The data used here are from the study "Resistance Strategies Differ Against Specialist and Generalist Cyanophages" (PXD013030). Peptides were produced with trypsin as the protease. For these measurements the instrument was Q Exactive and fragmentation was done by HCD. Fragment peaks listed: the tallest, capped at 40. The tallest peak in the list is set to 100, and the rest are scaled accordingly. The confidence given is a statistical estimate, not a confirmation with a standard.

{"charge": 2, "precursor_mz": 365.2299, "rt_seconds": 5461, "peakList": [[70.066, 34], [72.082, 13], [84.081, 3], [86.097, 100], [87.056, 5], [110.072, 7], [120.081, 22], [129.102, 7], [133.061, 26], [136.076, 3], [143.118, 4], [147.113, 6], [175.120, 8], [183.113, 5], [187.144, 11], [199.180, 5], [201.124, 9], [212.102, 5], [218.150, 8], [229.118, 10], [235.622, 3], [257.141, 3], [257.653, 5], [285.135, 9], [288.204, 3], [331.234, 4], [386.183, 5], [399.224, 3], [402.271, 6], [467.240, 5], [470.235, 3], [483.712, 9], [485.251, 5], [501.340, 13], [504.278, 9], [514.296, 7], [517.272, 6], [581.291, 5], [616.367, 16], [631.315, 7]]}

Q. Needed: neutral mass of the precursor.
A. 728.445 Da; that is (m/z − 1.00728) times 2.

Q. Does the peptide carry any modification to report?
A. Nope.

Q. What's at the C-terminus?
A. Lysine, written K.

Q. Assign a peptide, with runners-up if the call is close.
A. LDVALAK
Probability correct: 99%

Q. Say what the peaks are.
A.
| m/z | ion |
|---|---|
| 147.113 | y1+ |
| 218.150 | y2+ |
| 331.234 | y3+ |
| 402.271 | y4+ |
| 501.340 | y5+ |
| 616.367 | y6+ |
| 229.118 | b2+ |
| 399.224 | b4+ |
| 129.102 | y1-H2O+ |
| 201.124 | a2+ |
| 72.082 | imm(V) |
| 84.081 | imm(K-NH3) |
| 86.097 | imm(L/I) |

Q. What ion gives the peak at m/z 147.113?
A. The identity of the m/z 147.113 peak is y1+: the last residue (K), charge 1+.

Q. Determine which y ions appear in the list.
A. y1, y2, y3, y4, y5 and y6.